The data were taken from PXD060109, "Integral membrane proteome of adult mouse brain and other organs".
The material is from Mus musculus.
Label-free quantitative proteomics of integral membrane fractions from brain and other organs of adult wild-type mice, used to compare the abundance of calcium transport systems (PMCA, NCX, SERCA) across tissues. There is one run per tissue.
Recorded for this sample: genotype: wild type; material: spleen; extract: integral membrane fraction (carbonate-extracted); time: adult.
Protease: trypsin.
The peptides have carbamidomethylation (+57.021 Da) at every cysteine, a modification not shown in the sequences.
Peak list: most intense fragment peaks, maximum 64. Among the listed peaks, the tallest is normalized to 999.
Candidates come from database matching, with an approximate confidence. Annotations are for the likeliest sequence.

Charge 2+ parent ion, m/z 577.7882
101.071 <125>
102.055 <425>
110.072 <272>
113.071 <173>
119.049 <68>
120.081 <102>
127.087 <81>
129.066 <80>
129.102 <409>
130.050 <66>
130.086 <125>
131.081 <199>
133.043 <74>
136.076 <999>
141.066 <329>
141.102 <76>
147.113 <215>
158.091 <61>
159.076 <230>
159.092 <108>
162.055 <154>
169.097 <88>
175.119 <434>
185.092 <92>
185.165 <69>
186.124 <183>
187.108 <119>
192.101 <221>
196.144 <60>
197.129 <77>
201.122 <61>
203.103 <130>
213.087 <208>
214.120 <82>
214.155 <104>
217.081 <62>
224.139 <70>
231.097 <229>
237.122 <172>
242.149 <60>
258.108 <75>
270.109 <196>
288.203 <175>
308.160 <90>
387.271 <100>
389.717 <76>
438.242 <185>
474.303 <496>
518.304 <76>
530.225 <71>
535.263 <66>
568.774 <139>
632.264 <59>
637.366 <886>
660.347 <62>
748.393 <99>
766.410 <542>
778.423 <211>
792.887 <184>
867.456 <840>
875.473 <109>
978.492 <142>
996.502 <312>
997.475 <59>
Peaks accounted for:
mz,ion
175.119,y1 +R
288.203,y2 +L
387.271,y3 +V
474.303,y4 +S
637.366,y5 +Y
766.410,y6 +E
867.456,y7 +T
996.502,y8 +E
159.076,b2 +GT
158.091,y1-NH3
748.393,y6-H2O
978.492,y8-H2O
141.066,b2-H2O
270.109,b3-H2O
131.081,a2
169.097,SV-H2O internal
187.108,SV internal
203.103,TE-CO internal
213.087,TE-H2O internal
231.097,TE internal
102.055,Imm-E
136.076,Imm-Y
Sequences that fit:
- GTETEYSVLR (0.99)
PTMs: none | Calculated monoisotopic mass: 1153.5615 Da | Intensity explained: 60% | Backbone bonds with an ion: 8 of 9 | Order not shown by the fragments: G1-T2